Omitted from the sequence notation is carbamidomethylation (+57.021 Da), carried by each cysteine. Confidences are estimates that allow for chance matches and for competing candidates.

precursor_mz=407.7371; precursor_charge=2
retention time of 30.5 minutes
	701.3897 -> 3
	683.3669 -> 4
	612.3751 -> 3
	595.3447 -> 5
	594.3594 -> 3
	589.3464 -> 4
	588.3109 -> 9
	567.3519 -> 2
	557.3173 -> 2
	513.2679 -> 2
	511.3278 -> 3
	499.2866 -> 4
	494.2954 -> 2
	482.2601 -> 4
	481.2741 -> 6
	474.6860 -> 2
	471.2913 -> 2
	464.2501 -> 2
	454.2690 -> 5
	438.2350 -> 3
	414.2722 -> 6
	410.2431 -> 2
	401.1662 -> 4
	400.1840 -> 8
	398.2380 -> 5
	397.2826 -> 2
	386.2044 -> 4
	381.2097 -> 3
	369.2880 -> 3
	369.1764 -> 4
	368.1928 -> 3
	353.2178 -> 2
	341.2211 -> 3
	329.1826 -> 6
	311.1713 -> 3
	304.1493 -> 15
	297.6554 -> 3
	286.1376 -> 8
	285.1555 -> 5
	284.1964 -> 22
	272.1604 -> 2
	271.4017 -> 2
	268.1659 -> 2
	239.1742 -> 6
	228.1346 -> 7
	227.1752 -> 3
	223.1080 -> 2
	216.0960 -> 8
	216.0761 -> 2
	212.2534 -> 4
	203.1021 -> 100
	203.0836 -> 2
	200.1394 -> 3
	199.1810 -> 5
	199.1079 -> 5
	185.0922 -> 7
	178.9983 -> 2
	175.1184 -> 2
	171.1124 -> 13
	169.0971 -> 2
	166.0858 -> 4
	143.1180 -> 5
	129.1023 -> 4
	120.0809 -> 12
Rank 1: IGILNTPS
Confidence: almost certain, 99%
PTMs: none | Chemical formula: C36H63N9O12 | Bonds covered: 6 of 7 | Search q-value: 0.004 | Specificity: one end was not made by the enzyme
Fragment annotation:
143.1180 → a2
171.1124 → b2
185.0922 → y2-H2O
199.1079 → internal TP
199.1810 → internal IL-CO
200.1394 → internal LN-CO
203.1021 → y2
216.0960 → internal NT
227.1752 → internal IL
228.1346 → internal LN
284.1964 → b3
286.1376 → y3-H2O
304.1493 → y3
311.1713 → internal LNT-H2O
329.1826 → internal LNT
341.2211 → internal ILN
369.2880 → a4
397.2826 → b4
398.2380 → internal GILN
400.1840 → y4-H2O
401.1662 → y4-NH3
494.2954 → b5-NH3
511.3278 → b5
513.2679 → y5-H2O
594.3594 → b6-H2O
595.3447 → b6-NH3
612.3751 → b6
683.3669 → y7-H2O
701.3897 → y7

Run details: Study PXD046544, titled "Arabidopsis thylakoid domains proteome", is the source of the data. Sampled organism(s): Arabidopsis thaliana. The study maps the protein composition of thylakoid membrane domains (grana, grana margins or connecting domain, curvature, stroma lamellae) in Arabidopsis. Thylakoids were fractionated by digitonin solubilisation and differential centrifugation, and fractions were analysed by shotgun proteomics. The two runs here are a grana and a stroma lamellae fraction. Sample conditions: strain: Col-0; genotype: wild type; material: thylakoid stroma lamellae fraction. Proteolytic enzyme: trypsin. Fragment spectra were generated by HCD and measured on Q Exactive.